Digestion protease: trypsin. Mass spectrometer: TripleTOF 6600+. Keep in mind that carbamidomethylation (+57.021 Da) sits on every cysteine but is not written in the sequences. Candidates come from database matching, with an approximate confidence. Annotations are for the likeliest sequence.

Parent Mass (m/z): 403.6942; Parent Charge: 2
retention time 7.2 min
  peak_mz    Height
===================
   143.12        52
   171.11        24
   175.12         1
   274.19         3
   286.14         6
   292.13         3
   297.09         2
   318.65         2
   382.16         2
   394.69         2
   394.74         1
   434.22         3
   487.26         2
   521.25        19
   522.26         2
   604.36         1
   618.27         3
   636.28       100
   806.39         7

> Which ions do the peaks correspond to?
  143.12 a2
  171.11 b2
  175.12 y1
  274.19 y2
  286.14 b3
  394.69 parent-H2O^2
  434.22 y3
  521.25 y4
  618.27 y5-H2O
  636.28 y5

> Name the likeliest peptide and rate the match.
GIDSCVR
ID confidence: high, 99%

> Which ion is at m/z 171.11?
Assignment for m/z 171.11: b2, i.e. the first 2 residues (GI), charge 1+.

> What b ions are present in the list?
b2 and b3.